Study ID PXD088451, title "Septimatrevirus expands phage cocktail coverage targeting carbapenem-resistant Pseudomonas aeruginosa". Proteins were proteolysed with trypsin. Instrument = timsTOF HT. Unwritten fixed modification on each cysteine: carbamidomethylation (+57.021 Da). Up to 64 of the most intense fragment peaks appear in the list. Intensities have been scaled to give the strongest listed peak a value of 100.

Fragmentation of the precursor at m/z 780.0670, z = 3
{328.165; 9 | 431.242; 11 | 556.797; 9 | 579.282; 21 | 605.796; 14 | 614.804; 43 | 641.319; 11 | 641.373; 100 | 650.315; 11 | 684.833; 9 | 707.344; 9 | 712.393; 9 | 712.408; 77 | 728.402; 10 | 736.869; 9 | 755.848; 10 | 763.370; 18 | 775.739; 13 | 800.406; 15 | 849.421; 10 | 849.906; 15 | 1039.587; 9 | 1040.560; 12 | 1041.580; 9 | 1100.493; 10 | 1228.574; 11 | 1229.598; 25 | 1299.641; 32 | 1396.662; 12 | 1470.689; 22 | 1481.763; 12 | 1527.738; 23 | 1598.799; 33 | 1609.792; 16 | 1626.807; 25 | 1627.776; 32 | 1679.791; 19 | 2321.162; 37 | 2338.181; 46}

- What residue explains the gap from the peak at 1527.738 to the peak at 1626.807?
  Between the peaks lies a gap of 99.069, matching valine (V), for which the residue mass is 99.068.

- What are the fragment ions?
  431.24: y(4), 641.37: y(6), 712.41: y(7), 1481.76: y(15), 728.40: b(6), 579.28: b(9)++, 1228.57: b(10), 614.80: b(10)++, 1299.64: b(11), 650.32: b(11)++, 707.34: b(12)++, 1470.69: b(13), 1527.74: b(14), 1626.81: b(15), 849.42: b(16)++, 605.80: b(10)-H2O++, 641.32: b(11)-H2O++, 1396.66: b(12)-NH3, 755.85: b(14)-NH3++, 1609.79: b(15)-NH3, 1679.79: b(16)-H2O, 1598.80: a(15), 328.17: NGGV internal

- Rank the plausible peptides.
  KQTELQEWNAANGGVAPLAANR (confidence 99%)

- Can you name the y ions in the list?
  y4, y6, y7 and y15.

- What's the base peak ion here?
  m/z 641.373 is labelled y(6), which refers to the last 6 residues (PLAANR), charge 1+.